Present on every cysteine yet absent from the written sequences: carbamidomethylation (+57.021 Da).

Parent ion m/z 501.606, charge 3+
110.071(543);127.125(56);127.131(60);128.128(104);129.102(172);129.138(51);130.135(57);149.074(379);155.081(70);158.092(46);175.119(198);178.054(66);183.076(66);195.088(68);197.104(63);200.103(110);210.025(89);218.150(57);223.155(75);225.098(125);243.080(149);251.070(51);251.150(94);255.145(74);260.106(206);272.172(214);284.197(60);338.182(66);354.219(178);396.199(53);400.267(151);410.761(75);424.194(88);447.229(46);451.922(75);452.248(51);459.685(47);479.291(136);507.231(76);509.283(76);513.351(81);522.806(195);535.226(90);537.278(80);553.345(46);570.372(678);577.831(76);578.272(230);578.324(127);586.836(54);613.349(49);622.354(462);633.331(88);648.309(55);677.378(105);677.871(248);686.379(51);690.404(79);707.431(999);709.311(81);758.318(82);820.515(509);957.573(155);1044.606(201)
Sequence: MQAQSHLHGIKPR
ID confidence: 99%
Modifications: none | Bond coverage: 12 of 12 | Source protein: Mitochondrial brown fat uncoupling protein 1 (Ucp1, P12242) | Position in protein: 141-153 | Neutral mass: 1501.796 Da | Stretches of unproven order: none
Peak annotations:
* 707.43 = y6
* 570.37 = y5
* 110.07 = immonium H
* 820.52 = y7
* 622.35 = y11 2+
* 677.87 = y12-NH3 2+
* 272.17 = y2
* 260.11 = b2
* 1044.61 = y9
* 175.12 = y1
* 522.81 = y9 2+
* 354.22 = y6 2+
* 957.57 = y8
* 400.27 = y3
* 243.08 = b2-NH3
* 479.29 = y8 2+
* 578.32 = y10-NH3 2+
* 225.10 = int(SH)
* 200.10 = int(QA)
* 677.38 = y12-H2O 2+
* 251.15 = int(HL)
* 424.19 = int(AQSH)
* 513.35 = y4
* 690.40 = y6-NH3
* 577.83 = y10-H2O 2+
* 223.16 = int(HL-CO)
* 410.76 = y7 2+
* 255.15 = y2-NH3
* 195.09 = int(HG)
* 338.18 = int(SHL)
* 197.10 = int(SH-CO)
* 586.84 = y10 2+
* 686.38 = y12 2+
* 613.35 = y11-H2O 2+
* 158.09 = y1-NH3
* 553.35 = y5-NH3

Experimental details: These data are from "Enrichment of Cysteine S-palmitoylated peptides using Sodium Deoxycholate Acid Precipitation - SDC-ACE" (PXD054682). Species listed for the study: Acyrthosiphon pisum and Mus musculus. Recorded for this sample: material: tissue membrane protein fraction (pooled TMT mix of six tissues); tmt channels: kidney, heart, brain, liver, brown adipose tissue, white adipose tissue (2 replicates each), tissue mixture; extract: SDC-ACE enriched de-palmitoylated peptides; method: TMTpro labelling, high pH RP fractionation, Orbitrap Exploris 480, HCD; fraction: high pH fraction 01. Digestion: trypsin. Peptide fragmentation: HCD.